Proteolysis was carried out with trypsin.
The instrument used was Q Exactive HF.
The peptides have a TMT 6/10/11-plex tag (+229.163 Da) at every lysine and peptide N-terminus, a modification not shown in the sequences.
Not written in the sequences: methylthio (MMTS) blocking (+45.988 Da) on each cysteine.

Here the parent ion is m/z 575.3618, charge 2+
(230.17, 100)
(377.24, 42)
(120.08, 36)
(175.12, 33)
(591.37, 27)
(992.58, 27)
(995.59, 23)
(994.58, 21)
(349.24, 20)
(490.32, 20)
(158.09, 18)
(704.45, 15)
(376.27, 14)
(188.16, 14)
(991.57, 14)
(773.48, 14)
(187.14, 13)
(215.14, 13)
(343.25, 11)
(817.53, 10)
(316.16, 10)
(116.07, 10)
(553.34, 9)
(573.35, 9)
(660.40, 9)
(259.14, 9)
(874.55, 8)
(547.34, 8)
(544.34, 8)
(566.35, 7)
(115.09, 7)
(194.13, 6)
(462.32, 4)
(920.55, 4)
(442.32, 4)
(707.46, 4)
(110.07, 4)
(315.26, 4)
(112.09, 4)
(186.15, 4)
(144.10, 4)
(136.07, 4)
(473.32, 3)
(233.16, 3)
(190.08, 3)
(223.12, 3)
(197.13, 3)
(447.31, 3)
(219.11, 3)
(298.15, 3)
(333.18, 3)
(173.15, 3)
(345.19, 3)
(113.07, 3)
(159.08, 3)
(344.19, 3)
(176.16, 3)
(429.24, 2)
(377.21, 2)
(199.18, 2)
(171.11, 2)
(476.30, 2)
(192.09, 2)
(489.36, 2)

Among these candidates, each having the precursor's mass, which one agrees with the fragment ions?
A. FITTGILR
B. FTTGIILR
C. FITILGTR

C; FITILGTR.

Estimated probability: 99%
Interpreted peaks: 230.17 intact tag; 377.24 b1; 120.08 F immonium; 175.12 y1; 591.37 b3; 349.24 a1; 490.32 b2; 158.09 y1-17; 704.45 b4; 773.48 y7; 187.14 internal-IT-28; 215.14 internal-IT; 817.53 b5; 316.16 y3-17; 573.35 b3-18; 660.40 y6; 259.14 y2-17; 874.55 b6; 566.35 prec-18(2+); 462.32 a2; 112.09 R-17 immonium; 197.13 internal-IT-18; 333.18 y3; 159.08 internal-GT; 429.24 y4-17; 171.11 internal-LG